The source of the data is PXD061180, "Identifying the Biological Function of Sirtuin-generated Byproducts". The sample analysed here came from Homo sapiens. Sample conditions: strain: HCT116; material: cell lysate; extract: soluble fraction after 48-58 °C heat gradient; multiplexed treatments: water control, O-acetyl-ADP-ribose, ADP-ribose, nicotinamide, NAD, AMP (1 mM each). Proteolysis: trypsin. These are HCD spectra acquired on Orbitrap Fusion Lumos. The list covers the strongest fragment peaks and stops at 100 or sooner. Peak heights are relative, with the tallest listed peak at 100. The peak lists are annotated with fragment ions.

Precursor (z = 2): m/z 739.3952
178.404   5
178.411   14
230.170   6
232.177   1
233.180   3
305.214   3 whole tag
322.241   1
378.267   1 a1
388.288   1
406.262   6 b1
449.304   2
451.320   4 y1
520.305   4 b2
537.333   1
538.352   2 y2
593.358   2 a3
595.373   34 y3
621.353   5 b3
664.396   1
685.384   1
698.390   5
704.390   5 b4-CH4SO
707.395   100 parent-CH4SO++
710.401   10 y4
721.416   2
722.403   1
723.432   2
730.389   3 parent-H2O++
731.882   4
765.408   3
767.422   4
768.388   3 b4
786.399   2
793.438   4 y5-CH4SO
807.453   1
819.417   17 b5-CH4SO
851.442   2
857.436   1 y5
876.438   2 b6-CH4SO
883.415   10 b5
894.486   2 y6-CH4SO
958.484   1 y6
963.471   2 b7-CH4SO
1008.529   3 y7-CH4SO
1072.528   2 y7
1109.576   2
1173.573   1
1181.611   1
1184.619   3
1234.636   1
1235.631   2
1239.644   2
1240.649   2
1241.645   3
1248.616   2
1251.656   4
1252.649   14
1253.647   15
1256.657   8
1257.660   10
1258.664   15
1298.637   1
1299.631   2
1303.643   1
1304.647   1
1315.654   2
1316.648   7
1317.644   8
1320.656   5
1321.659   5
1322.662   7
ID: [TMTpro]-TNTM[Oxidation]N[Deamidated]GSK[TMTpro]
Match confidence: near certain
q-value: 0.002
Protein's organism: Homo sapiens
Precursor neutral mass: 1476.776 Da